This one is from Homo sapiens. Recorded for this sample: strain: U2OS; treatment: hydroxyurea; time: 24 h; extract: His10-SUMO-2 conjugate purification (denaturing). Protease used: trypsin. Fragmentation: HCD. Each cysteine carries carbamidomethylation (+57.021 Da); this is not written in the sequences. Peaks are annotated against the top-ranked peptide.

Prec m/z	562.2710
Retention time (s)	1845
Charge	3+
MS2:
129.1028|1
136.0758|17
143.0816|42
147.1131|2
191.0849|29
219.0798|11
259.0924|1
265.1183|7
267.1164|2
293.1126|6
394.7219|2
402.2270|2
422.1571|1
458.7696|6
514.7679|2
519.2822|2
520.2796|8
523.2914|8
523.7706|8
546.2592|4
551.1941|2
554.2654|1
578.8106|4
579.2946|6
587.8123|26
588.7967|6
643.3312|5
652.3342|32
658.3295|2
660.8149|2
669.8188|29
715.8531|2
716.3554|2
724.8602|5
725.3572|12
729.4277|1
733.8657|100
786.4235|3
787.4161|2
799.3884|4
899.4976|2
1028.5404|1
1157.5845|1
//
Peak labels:
ion	m/z
y1	147.1131
y6^2	402.2270
y7^2	458.7696
y8^2	523.2914
y9^2	587.8123
y10^2	652.3342
y11^2	733.8657
y12^2	799.3884
b2	219.0798
y1-H2O	129.1028
y6-NH3	786.4235
y7-NH3	899.4976
y8-NH3	1028.5404
y9-NH3	1157.5845
y9-H2O^2	578.8106
y9-NH3^2	579.2946
y10-H2O^2	643.3312
y11-H2O^2	724.8602
y11-NH3^2	725.3572
a2	191.0849
internal EE	259.0924
internal YE-CO	265.1183
internal YE	293.1126
internal YEE	422.1571
immonium Y	136.0758
Rank 1: SMYEEEINETRRK (near certain, 99%)
Calculated mass: 1683.7886 Da
Error: +1.5 ppm
Species: Homo sapiens
Residues whose order the peaks leave open: N8-R12